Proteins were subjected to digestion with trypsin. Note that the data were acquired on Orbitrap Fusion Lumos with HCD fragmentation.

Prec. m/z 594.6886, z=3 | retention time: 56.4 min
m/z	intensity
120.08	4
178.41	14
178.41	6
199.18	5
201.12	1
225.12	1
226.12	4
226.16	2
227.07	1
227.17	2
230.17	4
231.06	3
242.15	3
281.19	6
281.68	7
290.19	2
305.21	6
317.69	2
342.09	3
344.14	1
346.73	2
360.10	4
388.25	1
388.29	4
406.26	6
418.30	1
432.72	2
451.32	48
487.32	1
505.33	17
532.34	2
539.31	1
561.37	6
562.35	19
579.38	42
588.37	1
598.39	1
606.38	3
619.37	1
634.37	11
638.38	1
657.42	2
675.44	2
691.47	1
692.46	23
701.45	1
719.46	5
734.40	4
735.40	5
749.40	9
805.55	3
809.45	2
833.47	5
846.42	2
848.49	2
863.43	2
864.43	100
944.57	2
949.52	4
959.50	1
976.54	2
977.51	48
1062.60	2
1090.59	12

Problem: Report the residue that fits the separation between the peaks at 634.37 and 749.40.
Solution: The distance between the peaks is 115.03, which fits the residue mass of aspartate (D), 115.03.

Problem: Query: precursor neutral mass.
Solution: 1781.044 Da, the result of (m/z minus 1.00728) times 3.

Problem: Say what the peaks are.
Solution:
451.32 y(1)
226.16 y(1)++
579.38 y(2)
290.19 y(2)++
692.46 y(3)
346.73 y(3)++
805.55 y(4)
406.26 b(1)
505.33 b(2)
634.37 b(3)
749.40 b(4)
864.43 b(5)
977.51 b(6)
1090.59 b(7)
561.37 y(2)-H2O
562.35 y(2)-NH3
281.68 y(2)-NH3++
675.44 y(3)-NH3
487.32 b(2)-H2O
846.42 b(5)-H2O
959.50 b(6)-H2O
606.38 a(3)
949.52 a(6)
1062.60 a(7)
199.18 internal LL-CO
227.17 internal LL
231.06 internal DD
242.15 internal LQ
342.09 internal EDD-H2O
344.14 internal VED
360.10 internal EDD
305.21 cleaved tag

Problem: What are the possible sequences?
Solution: [TMTpro]-TVEDDLLLQK[TMTpro]
Probability: 0.99

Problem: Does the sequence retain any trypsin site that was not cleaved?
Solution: The peptide contains none.

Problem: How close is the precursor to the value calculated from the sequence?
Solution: The mass error is +0.5 ppm, as the calculated m/z is 594.6883.

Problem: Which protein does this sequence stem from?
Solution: Protein FRA10AC1 (FRA10AC1, Q70Z53), residues 27 to 36.